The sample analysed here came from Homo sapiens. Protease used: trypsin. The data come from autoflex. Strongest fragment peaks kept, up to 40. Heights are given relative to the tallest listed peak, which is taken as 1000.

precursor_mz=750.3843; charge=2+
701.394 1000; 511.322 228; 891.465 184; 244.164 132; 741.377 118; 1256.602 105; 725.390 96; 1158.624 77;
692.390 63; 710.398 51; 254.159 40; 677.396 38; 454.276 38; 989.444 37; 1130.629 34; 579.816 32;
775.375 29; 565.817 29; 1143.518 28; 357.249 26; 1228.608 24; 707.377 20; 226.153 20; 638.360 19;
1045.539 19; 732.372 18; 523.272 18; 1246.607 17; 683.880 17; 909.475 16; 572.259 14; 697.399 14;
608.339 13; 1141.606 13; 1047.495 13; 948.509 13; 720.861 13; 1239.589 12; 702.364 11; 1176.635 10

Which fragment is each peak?
244.164 y2; 357.249 y3; 511.322 y5; 775.375 y7; 1246.607 y12; 254.159 b2; 454.276 b4; 638.360 b6; 725.390 b7; 989.444 b9; 1143.518 b11; 572.259 b11^2; 1256.602 b12; 226.153 y2-H2O; 677.396 y7-H3PO4; 948.509 y10-H3PO4; 1228.608 y12-H2O; 707.377 b7-H2O; 891.465 b9-H3PO4; 1045.539 b11-H3PO4; 523.272 b11-H3PO4^2; 1158.624 b12-H3PO4; 1239.589 b12-NH3; 579.816 b12-H3PO4^2; 697.399 a7; 701.394 p-H3PO4^2; 741.377 p-H2O^2

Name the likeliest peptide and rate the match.
RPSLPSSPS(ph)PGLPK (confidence 99%)

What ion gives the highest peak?
Assignment for m/z 701.394: p-H3PO4^2, i.e. the whole peptide after loss of phosphoric acid.

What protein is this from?
Transforming growth factor beta-1-induced transcript 1 protein (TGFB1I1, O43294), residues 135 to 148.